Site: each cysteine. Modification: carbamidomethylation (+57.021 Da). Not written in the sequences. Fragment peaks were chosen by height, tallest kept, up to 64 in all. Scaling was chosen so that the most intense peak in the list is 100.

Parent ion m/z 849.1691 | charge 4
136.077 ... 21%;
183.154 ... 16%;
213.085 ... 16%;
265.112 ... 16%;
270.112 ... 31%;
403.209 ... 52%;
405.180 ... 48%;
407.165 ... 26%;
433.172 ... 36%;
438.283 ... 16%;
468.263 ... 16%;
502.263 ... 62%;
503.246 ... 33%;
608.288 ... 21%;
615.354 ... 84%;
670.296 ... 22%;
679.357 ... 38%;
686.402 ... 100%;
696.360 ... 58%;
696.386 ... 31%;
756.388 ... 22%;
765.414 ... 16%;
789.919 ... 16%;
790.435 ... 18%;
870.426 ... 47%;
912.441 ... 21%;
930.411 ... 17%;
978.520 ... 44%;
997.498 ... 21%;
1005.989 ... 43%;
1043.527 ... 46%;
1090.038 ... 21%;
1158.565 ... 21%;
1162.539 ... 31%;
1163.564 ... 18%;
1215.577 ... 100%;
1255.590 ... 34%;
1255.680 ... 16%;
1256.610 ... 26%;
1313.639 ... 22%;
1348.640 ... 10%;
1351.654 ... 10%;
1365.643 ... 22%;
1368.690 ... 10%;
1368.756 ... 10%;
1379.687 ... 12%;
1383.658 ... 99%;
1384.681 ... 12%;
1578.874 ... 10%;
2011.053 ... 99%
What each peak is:
136.077  imm. Y
403.209  y3
433.172  internal PDGY
615.354  y5
686.402  y6
696.360  b7
789.919  y13^2+
912.441  b9-H2O
997.498  y17-NH3^2+
1005.989  y17^2+
1043.527  b10
1090.038  y19^2+
1158.565  b11
1215.577  b12
1255.590  y10
1351.654  y11-NH3
1365.643  b14-H2O
1368.690  y11
1383.658  b14
Suggested sequence: TPANQAISM[Oxidation]IDGPAPDGYPIINYEYAIVNNR - 0.90
Modifications: oxidation on M9; Monoisotopic mass: 3392.6347 Da; Measured neutral mass: 3392.647 Da; Order taken from the database: T1-I7, S8-I10, P13-A14, P15-Y18, P19-I20, N22-Y25, I27-V28, N29-R31

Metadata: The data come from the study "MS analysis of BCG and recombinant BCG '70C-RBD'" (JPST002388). Sample conditions: organism: Mycobacterium bovis BCG; medium: Sauton medium; extract: SDS-PAGE gel band, in-gel trypsin digest. Protease for the digest: trypsin. For these measurements the instrument was TripleTOF 5600.